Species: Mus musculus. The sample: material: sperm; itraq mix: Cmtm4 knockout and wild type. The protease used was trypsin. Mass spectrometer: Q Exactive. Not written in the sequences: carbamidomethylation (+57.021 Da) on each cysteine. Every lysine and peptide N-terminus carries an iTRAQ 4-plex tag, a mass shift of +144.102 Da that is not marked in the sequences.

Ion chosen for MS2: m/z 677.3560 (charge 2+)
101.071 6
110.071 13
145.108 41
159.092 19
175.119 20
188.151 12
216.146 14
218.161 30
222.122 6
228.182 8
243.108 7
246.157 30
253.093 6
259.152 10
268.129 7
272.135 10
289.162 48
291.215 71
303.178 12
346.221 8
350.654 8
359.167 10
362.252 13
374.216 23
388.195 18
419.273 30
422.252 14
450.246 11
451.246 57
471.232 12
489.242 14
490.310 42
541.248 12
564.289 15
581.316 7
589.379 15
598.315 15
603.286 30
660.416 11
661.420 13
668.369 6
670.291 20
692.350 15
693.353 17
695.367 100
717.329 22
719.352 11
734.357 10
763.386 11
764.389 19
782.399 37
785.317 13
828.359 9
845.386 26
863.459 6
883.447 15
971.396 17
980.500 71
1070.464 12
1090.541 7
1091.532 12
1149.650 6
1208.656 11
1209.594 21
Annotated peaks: 291.215 -> y1 | 451.246 -> y2 | 598.315 -> y3 | 695.367 -> y4 | 782.399 -> y5 | 883.447 -> y6 | 980.500 -> y7 | 246.157 -> b1 | 374.216 -> b2 | 764.389 -> y5-H2O | 1090.541 -> y8-H2O | 1091.532 -> y8-NH3 | 218.161 -> a1 | 346.221 -> a2 | 101.071 -> imm. Q | 145.108 -> cleaved tag
Ranking: {"TQPTSPFCK": 0.99}
Formula: C54[13C]6H96N14[15N]2O17S; Calculated monoisotopic mass: 1352.7002 Da; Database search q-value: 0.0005; Protein: IQ domain-containing protein N (Iqcn, A0A1D5RMD1); Protein positions: 638-646; Protein's organism: Mus musculus; Neutral mass: 1352.697 Da; Order not fixed by the main ion series: none